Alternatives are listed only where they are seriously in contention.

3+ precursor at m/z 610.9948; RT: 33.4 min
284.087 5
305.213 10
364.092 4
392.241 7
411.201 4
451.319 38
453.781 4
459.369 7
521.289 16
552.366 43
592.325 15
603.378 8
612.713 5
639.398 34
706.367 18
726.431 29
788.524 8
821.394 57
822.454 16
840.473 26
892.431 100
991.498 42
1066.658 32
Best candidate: (tmtpro)-SEANDAVNSSTK(tmtpro)
Assignment confidence: 0.99
Mods: a TMTpro tag on the N-terminus and a TMTpro tag on K12
Elemental formula: C63[13C]14H129N17[15N]4O29
Theoretical neutral mass: 1829.9616 Da
Precursor mass error: +0.5 ppm
Explained intensity: 84%
Bonds covered: 10 of 11
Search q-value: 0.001
Species: Homo sapiens
Order taken from the database: S1-E2
Explained peaks: 305.213: intact tag, 451.319: y1, 521.289: b2, 552.366: y2, 592.325: b3, 639.398: y3, 706.367: b4, 726.431: y4, 821.394: b5, 822.454: y5-H2O, 840.473: y5, 892.431: b6, 991.498: b7

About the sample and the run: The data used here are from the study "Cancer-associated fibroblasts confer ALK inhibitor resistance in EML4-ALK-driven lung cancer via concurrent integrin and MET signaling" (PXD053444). Origin (species): Homo sapiens. The study asks how cancer-associated fibroblasts make EML4-ALK-driven non-small cell lung cancer cells resistant to ALK kinase inhibitors. Cell-type-specific labelling with amino acid precursors (CTAP) was combined with TMTpro 16-plex expression proteomics to compare cancer cells in monoculture and in coculture with fibroblasts, treated with vehicle (DMSO) or an ALK inhibitor, with 4 replicates each. All runs here are high-pH fractions of one multiplexed pool. Conditions of this sample: run type: fraction series; extract: whole proteome (no phospho-enrichment); tmt channels: vehicle (DMSO) or ALK inhibitor (AL1), monoculture or coculture with fibroblasts, 4 replicates each; fraction: 08. Proteolysis: trypsin. Mass spectrometer: Q Exactive.